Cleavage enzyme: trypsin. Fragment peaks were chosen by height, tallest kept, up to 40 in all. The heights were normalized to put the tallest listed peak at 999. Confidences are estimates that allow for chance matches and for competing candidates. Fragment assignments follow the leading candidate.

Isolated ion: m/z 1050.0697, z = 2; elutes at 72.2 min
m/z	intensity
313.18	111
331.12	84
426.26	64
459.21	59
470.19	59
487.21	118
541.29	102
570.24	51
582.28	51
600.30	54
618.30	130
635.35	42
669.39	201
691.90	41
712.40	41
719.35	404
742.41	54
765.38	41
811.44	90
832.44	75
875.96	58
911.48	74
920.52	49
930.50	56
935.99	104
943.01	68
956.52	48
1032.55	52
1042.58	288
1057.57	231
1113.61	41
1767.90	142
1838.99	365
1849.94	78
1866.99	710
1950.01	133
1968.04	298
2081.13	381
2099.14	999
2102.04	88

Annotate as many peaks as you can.
ion	m/z
y6	618.30
y7 +T	719.35
y8 +I	832.44
y10 +PL	1042.58
y11 +A	1113.61
b3 +NVV	313.18
b4 +L	426.26
b5 +D	541.29
b6 +K	669.39
b10	1057.57
b17	1767.90
b18 +V	1866.99
b19 +T	1968.04
y6-H2O	600.30
b8-H2O	911.48
b17-NH3 2+	875.96
b18-NH3	1849.94
b19-H2O	1950.01
a18	1838.99

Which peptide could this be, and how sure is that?
* NVVLDKPYGAPLITNDGVTI, 99%

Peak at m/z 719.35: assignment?
m/z 719.35 = y7; the last 7 residues (TNDGVTI), charge 1+.

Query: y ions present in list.
y6, y7, y8, y10 and y11.